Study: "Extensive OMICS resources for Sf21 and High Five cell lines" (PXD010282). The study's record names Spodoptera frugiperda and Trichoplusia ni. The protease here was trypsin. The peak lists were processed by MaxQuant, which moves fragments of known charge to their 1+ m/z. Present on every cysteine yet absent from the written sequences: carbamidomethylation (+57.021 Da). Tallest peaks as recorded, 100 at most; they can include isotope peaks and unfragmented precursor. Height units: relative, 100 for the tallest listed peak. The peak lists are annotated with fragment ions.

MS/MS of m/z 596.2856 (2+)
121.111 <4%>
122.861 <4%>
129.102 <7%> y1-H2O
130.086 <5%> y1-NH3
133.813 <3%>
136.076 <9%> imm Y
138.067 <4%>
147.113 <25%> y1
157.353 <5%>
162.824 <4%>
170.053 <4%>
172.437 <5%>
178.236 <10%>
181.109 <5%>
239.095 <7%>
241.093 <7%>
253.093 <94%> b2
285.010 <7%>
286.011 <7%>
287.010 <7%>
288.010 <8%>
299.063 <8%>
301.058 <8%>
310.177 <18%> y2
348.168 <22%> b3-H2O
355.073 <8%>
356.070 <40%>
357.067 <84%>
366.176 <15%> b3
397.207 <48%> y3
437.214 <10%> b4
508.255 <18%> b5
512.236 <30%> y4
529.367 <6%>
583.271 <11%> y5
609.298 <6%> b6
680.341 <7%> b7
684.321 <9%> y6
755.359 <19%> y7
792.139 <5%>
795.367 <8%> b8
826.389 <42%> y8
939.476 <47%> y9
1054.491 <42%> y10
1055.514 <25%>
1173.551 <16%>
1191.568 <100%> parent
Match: HDIAATAN(deam)SYK 99%
Mods: deamidation on N8
Molecular formula: C51H78N14O19
Mass error: -0.1 ppm
Intensity explained: 67%
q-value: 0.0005
Protein: Aconitate hydratase, mitochondrial (LOC113494725, A0A7E5VL02)
Protein's organism: Trichoplusia ni
Observed mass: 1190.557 Da
Order taken from the database: none